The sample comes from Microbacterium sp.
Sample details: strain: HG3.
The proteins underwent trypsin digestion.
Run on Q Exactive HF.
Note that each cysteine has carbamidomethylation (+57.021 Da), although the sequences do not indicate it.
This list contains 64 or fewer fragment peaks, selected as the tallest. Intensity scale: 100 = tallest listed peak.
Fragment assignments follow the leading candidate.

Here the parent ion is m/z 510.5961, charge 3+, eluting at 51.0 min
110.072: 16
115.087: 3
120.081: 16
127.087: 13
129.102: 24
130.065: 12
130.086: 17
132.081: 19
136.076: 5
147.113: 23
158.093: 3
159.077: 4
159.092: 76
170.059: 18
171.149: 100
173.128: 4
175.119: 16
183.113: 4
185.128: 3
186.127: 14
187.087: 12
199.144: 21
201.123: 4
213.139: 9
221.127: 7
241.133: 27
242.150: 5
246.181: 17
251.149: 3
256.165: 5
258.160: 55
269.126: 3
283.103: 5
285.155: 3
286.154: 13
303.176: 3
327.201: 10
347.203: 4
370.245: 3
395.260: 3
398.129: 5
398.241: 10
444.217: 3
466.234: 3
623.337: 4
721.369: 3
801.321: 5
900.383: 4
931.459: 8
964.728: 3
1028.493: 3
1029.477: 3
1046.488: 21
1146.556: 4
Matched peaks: 147.113 y1, 246.181 y2, 623.337 y5, 931.459 y9, 466.234 y9^2+, 1046.488 y10, 199.144 b2, 129.102 y1-H2O, 130.086 y1-NH3, 171.149 a2, 258.160 int VW-CO, 286.154 int VW, 110.072 Imm-H, 120.081 Imm-F, 159.092 Imm-W
Peptide call: VVWVDGGGHTFEVK
ID confidence: good, 90%
Mods: none
Elemental formula: C71H104N18O20
Explained intensity: 61%
Cleavages seen: 6 of 13
Observed mass: 1528.766 Da
Order not shown by the fragments: W3-V4, G6-H9, T10-E12